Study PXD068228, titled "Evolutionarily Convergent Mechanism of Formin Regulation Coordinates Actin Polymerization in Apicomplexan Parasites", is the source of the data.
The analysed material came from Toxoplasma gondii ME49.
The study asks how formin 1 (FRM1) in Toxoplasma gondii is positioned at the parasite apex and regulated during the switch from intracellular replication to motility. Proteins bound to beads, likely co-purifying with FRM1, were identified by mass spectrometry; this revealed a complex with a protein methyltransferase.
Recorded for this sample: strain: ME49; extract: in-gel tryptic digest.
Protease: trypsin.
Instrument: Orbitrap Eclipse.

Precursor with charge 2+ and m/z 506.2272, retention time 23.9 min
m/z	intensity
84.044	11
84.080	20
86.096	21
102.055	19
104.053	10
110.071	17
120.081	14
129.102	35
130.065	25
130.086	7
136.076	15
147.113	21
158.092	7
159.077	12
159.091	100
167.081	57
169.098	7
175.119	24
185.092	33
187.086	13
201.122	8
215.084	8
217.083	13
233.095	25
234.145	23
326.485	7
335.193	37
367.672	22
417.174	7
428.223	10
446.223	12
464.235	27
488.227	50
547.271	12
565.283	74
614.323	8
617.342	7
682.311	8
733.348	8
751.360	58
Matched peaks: 147.113 [y1] | 234.145 [y2] | 335.193 [y3] | 464.235 [y4] | 565.283 [y5] | 751.360 [y6] | 129.102 [y1-H2O] | 130.086 [y1-NH3] | 446.223 [y4-H2O] | 547.271 [y5-H2O] | 733.348 [y6-H2O] | 367.672 [y6-NH3++] | 102.055 [a1] | 233.095 [a2] | 417.174 [internal-WTE] | 84.044 [Imm-E-H2O] | 84.080 [Imm-K-NH3] | 104.053 [Imm-M] | 159.091 [Imm-W]
Top candidate: EMWTETSK [0.99]
Elemental formula: C43H66N10O16S; Error: +1.9 ppm; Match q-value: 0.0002; Measured neutral mass: 1010.440 Da; Residues whose order the peaks leave open: E1-M2